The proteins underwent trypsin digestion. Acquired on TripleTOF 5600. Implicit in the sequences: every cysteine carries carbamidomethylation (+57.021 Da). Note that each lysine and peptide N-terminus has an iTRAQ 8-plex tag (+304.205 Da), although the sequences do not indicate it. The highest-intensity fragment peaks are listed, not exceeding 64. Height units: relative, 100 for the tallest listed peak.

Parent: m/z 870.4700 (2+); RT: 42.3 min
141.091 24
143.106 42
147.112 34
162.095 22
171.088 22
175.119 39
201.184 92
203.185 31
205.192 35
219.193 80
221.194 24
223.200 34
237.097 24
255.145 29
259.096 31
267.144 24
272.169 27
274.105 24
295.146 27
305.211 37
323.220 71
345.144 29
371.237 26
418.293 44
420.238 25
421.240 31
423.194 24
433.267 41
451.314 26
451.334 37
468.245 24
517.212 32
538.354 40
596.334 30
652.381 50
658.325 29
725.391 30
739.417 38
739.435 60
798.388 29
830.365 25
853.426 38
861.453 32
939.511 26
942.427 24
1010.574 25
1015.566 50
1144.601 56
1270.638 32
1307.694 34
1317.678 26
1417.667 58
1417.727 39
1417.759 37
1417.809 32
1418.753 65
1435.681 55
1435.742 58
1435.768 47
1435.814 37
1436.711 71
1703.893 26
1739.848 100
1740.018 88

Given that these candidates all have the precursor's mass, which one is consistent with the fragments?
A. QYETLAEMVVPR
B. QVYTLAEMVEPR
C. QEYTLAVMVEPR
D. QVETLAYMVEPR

A = QYETLAEMVVPR.

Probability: 0.99
Matched peaks:
175.119  y1
272.169  y2
371.237  y3
1015.566  y9
1144.601  y10
433.267  b1
596.334  b2
725.391  b3
939.511  b5
1270.638  b8
255.145  y2-NH3
861.453  precursor-H2O 2+
305.211  intact tag